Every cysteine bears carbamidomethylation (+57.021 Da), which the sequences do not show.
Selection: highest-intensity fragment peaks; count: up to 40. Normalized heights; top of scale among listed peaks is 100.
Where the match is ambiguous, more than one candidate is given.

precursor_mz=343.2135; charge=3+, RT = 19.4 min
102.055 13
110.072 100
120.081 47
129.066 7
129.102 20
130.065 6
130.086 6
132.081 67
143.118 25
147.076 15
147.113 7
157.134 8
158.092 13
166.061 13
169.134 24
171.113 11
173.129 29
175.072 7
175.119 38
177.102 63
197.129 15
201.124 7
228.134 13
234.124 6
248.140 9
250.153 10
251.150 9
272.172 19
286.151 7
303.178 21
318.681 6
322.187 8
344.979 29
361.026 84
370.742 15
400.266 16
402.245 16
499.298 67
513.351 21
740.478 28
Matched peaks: 147.076 = a2, 158.092 = y1-NH3, 175.072 = b2, 175.119 = y1, 272.172 = y2, 370.742 = y7²⁺, 400.266 = y3, 513.351 = y4, 740.478 = y7
Top hit: SSIGGLLKPR (0.99)
Modifications: none; Chemical formula: C45H82N14O13; Mass error: +0.1 ppm; Share of listed intensity explained: 19%; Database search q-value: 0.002; Neutral mass: 1026.619 Da; Cleavage: one end was not made by the enzyme; Residues the ladder does not order: G4-L6

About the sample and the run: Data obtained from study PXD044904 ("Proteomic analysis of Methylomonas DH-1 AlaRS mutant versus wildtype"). Species of origin: Methylomonas sp. Cell lysate proteins (100 µg) in TEAB reduced with DTT, alkylated with IAA, trypsin-digested, desalted on Oasis HLB; nanoLC on PepMap C18 50 cm, 130 min gradient; Q Exactive Plus positive mode, data-dependent top 12. Experimental condition: strain: DH-1; material: cells; medium: nitrate mineral salts medium with 20% methane. The proteins had been digested by trypsin. Acquisition details: instrument Q Exactive Plus, fragmentation HCD.